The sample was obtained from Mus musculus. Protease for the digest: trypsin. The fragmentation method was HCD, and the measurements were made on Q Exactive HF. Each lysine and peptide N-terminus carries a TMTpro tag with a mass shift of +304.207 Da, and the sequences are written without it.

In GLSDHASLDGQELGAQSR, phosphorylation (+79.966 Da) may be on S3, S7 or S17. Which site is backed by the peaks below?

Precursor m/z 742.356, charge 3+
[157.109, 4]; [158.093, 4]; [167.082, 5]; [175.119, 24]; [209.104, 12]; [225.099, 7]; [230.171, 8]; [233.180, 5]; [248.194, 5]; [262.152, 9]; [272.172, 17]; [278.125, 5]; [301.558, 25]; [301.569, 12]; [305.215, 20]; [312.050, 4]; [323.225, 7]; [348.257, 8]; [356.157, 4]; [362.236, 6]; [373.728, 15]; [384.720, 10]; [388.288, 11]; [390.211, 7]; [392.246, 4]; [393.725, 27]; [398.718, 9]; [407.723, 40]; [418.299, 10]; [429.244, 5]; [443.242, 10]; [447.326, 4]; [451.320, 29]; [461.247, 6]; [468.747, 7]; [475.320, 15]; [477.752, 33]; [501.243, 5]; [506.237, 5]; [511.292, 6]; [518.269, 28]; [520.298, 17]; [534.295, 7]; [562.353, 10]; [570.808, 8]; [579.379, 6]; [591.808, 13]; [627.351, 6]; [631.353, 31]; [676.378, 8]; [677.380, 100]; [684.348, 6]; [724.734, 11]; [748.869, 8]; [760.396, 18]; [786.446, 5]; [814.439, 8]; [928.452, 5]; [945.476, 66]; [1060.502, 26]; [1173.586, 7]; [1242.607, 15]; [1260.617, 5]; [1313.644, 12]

Ion evidence (b5(2+) at 407.723, b3 at 562.353 and b4 at 677.380) fits S7, not S3. Ion evidence (y5 at 518.269, y6 at 631.353 and y9 at 945.476) fits S7, not S17. It sits on S7: GLSDHAS[Phospho]LDGQELGAQSR.

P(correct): 99%
Fragment annotation:
677.380	b4
945.476	y9
407.723	b5(2+)
477.752	b7-H3PO4(2+)
631.353	y6
518.269	y5
1060.502	y10
175.119	y1
305.215	whole tag
760.396	y7
1242.607	y12-H3PO4
475.320	b2
591.808	b9-H3PO4(2+)
209.104	internal HA
1313.644	y13-H3PO4
562.353	b3
443.242	b6(2+)
262.152	y2
398.718	b5-H2O(2+)
814.439	b5
748.869	b12-H3PO4(2+)
534.295	b8-H3PO4(2+)
1173.586	y11
390.211	y3
362.236	b1
461.247	y4
684.348	b11-H3PO4(2+)
786.446	a5
928.452	y9-NH3
501.243	y5-NH3
447.326	a2
157.109	y1-H2O
158.093	y1-NH3